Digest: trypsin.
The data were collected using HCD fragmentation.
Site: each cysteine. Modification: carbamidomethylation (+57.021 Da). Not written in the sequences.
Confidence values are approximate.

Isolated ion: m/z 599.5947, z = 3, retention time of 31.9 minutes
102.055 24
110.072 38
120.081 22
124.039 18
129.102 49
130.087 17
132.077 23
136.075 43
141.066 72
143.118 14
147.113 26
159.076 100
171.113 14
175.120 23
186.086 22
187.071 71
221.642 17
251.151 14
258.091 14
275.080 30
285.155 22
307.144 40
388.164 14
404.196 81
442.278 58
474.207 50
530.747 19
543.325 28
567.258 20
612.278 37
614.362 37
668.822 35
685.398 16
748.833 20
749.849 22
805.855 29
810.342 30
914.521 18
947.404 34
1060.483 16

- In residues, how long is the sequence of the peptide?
  14 residues in total.

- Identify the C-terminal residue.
  K = lysine.

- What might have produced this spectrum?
  GENCLYLHNEYPCK
Probability correct: 99%

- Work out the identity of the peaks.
  102.055 → imm E
110.072 → imm H
129.102 → y1-H2O
130.087 → y1-NH3
136.075 → imm Y
147.113 → y1
159.076 → a2
187.071 → b2
251.151 → internal LH
258.091 → internal PC
275.080 → internal NC
307.144 → y2
388.164 → internal NCL
404.196 → y3
474.207 → y7 2+
530.747 → y8 2+
567.258 → y4
612.278 → y9 2+
668.822 → y10 2+
748.833 → y11 2+
805.855 → y12 2+
810.342 → y6
947.404 → y7
1060.483 → y8

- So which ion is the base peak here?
  At m/z 159.076 the ion is a2, which denotes the first 2 residues (GE), charge 1+, minus CO.